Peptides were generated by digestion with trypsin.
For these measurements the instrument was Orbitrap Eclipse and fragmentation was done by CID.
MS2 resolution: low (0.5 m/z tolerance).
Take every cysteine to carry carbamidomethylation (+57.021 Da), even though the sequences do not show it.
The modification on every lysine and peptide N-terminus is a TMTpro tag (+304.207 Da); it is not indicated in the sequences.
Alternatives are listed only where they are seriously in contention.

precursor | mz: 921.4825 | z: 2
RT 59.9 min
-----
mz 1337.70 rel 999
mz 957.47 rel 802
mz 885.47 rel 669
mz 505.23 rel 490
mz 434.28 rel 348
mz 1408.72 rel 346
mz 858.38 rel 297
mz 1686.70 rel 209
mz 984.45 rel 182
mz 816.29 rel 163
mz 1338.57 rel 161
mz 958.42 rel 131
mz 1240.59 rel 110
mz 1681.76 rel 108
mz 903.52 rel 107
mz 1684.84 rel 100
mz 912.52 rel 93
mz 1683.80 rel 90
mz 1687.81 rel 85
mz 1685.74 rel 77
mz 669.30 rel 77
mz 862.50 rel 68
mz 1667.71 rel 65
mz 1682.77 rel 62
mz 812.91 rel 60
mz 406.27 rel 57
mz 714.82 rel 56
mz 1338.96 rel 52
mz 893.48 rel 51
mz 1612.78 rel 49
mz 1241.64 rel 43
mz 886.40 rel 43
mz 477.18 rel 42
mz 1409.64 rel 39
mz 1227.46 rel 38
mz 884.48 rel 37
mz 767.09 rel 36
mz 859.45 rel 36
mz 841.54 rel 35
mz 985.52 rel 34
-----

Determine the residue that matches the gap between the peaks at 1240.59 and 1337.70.
With a residue mass of 97.05, proline (P) matches the gap of 97.11.

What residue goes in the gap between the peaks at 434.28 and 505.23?
The gap comes to 70.95. The residue that fits is alanine (A), residue mass 71.04.

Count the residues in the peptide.
The peptide is 15 residues long.

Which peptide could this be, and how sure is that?
1) EAPPADVPSLGEAER (near certain, 99%)

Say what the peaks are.
1337.70 y13
957.47 y9
885.47 b6
505.23 b2
434.28 b1
1408.72 y14
858.38 y8
984.45 b7
1338.57 y13+i
958.42 y9+i
1240.59 y12
912.52 p-H2O²⁺
669.30 y13²⁺
1667.71 b14
406.27 a1
1241.64 y12+i
886.40 b6+i
477.18 a2
1409.64 y14+i
859.45 y8+i
985.52 b7+i

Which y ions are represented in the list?
y8, y9, y12, y13 and y14.